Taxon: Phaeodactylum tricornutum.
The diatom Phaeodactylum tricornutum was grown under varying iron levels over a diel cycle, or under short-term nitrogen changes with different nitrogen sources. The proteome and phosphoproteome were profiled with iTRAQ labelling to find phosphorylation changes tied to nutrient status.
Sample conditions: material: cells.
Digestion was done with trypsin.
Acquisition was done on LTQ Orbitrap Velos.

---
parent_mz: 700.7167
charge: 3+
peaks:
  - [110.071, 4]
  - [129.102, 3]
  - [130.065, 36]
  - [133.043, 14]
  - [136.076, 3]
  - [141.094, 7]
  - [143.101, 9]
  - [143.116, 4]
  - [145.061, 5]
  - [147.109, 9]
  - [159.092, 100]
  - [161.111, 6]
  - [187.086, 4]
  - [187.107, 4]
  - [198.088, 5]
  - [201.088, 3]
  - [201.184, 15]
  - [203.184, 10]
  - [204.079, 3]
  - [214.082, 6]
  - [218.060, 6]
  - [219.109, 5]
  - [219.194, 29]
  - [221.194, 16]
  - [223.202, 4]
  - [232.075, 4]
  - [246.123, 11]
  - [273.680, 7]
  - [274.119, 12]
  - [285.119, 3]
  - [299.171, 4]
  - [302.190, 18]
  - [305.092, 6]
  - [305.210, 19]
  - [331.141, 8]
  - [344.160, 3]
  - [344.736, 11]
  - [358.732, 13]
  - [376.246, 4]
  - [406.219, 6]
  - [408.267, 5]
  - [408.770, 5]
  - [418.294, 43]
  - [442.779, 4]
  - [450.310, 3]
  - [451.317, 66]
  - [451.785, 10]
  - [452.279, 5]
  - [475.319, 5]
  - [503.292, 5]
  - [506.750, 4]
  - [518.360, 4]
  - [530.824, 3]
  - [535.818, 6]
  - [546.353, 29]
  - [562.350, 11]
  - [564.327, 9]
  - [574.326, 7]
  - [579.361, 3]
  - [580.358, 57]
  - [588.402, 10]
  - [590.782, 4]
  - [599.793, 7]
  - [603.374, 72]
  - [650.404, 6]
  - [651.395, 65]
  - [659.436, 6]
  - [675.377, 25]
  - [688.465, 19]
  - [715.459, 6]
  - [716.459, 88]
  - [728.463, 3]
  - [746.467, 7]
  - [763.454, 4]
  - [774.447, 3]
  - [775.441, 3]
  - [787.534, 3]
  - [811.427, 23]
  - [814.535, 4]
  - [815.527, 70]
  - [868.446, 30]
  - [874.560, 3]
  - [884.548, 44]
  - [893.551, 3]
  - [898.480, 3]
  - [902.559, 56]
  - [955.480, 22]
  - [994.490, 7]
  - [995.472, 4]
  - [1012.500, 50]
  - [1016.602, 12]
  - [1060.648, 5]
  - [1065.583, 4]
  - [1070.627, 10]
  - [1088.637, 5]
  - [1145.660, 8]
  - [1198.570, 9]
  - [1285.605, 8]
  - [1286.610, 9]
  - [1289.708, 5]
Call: (itraq8)-LQGIVSWGSGC(cam)AQ(deam)K(itraq8)
Match probability: 0.99
Mods: an iTRAQ 8-plex tag on the N-terminus, carbamidomethylation on C11, deamidation on Q13 and an iTRAQ 8-plex tag on K14; Cleavages seen: 13 of 13; Protein match: Serine protease 1 (PRSS1, P00760); Location: 210-223; Observed mass: 2099.128 Da; Residues whose order the peaks leave open: none
Fragment assignments: y1 451.32; y2 580.36; y3 651.40; y4 811.43; y4++ 406.22; y5 868.45; y6 955.48; y7 1012.50; y7++ 506.75; y8 1198.57; y8++ 599.79; y9 1285.61; b1 418.29; b2 546.35; b3 603.37; b4 716.46; b5 815.53; b6 902.56; b7 1088.64; b8 1145.66; b10 1289.71; y2-H2O 562.35; y7-H2O 994.49; y7-NH3 995.47; y8-H2O++ 590.78; b6-H2O 884.55; b7-H2O 1070.63; a2 518.36; a4 688.47; a5 787.53; a6 874.56; a7 1060.65; internal GS 145.06; internal VS 187.11; internal AQ(deam) 201.09; internal C(cam)A-CO 204.08; internal GC(cam) 218.06; internal C(cam)A 232.08; internal SW-CO 246.12; internal SW 274.12; internal QGI 299.17; internal SGC(cam) 305.09; internal SWG 331.14; immonium C(cam) 133.04; immonium W 159.09; cleaved tag 305.21; y9 iso1 1286.61